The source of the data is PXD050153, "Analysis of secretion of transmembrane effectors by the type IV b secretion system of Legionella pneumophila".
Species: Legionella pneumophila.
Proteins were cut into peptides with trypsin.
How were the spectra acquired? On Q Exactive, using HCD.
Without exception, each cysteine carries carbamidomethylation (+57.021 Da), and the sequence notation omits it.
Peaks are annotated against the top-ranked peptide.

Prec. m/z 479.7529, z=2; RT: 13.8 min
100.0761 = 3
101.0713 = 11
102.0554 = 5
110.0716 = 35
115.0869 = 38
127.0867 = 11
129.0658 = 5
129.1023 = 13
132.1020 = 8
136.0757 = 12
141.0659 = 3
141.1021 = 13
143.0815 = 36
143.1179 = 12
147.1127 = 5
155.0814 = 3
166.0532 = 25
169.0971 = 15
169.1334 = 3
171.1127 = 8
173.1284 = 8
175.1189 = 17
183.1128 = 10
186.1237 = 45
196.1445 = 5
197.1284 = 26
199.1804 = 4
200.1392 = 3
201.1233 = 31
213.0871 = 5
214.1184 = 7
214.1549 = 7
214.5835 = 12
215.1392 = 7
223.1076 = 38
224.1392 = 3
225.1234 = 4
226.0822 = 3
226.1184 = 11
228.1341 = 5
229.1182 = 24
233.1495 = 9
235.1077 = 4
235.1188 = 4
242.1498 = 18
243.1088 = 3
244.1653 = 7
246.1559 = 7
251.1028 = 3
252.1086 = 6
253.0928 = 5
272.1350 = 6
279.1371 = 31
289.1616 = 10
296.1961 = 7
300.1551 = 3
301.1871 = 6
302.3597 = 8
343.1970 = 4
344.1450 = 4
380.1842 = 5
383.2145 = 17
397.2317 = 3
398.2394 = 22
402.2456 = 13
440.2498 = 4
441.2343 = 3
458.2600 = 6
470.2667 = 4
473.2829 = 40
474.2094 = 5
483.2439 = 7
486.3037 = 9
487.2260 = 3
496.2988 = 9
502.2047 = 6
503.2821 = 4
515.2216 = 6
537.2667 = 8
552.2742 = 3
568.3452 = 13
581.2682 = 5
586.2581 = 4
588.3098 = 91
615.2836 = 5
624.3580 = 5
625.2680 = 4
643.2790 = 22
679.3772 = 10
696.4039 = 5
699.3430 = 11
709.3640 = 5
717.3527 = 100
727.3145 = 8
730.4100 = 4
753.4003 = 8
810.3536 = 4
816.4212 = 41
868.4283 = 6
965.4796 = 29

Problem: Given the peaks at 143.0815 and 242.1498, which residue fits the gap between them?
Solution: It works out to 99.0683, which fits valine (V) (residue mass 99.0684).

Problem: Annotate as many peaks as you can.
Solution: 175.1189 is y(1) +R; 289.1616 is y(2) +N; 402.2456 is y(3) +I; 473.2829 is y(4) +A; 588.3098 is y(5) +D; 717.3527 is y(6) +E; 816.4212 is y(7) +V; 143.0815 is b(2) +AA; 242.1498 is b(3) +V; 272.1350 is y(2)-NH3; 699.3430 is y(6)-H2O; 224.1392 is b(3)-H2O; 115.0869 is a(2); 214.1549 is a(3); 300.1551 is int AVE; 344.1450 is int VED; 102.0554 is E immonium

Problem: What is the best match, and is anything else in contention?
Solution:
1) AAVEDAINR	0.99

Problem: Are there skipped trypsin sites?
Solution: No site was missed.

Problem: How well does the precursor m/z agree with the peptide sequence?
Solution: Theoretical m/z 479.7513; mass error +3.4 ppm.

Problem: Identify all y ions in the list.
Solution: y1, y2, y3, y4, y5, y6 and y7.

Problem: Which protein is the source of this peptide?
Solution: Aminotransferase (JBK99_05850, A0A378KEY9), residues 153 to 161 (shared; other genes: 4).